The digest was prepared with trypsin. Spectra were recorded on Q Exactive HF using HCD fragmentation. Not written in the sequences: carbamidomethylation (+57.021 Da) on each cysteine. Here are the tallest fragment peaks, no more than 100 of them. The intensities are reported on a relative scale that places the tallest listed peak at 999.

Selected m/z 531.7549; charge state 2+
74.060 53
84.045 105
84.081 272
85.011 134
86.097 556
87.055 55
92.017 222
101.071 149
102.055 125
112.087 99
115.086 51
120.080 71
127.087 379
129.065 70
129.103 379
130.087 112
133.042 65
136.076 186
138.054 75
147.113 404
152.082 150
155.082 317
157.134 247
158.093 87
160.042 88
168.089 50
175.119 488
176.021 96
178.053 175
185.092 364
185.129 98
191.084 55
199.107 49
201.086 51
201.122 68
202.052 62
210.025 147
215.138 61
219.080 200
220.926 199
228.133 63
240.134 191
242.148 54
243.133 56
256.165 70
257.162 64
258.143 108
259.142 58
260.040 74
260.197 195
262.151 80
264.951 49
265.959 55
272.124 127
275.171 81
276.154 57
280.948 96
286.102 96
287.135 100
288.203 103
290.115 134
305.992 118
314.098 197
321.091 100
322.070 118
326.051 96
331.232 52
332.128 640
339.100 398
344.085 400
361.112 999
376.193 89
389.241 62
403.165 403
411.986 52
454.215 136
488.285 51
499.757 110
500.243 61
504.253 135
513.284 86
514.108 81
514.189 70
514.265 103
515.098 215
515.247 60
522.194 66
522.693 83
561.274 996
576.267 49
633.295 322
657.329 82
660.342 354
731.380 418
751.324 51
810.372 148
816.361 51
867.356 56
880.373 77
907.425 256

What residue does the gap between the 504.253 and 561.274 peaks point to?
Gap 57.021: glycine (G), residue mass 57.021.

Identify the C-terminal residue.
Arginine (R)

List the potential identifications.
[Acetyl]-AAM[Oxidation]AVGGAGGSR
Conf.: 0.99

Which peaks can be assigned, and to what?
y1 175.12 | y2 262.15 | y4 376.19 | y6 504.25 | y7 561.27 | y8 660.34 | y9 731.38 | b2 185.09 | b3 332.13 | b4 403.17 | y1-NH3 158.09 | prec-CH4SO^2 499.76 | internal AVG 228.13 | internal AM[Oxidation]A 290.12 | imm R-NH3 112.09

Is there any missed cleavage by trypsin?
No missed sites.

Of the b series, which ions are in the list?
b2, b3 and b4.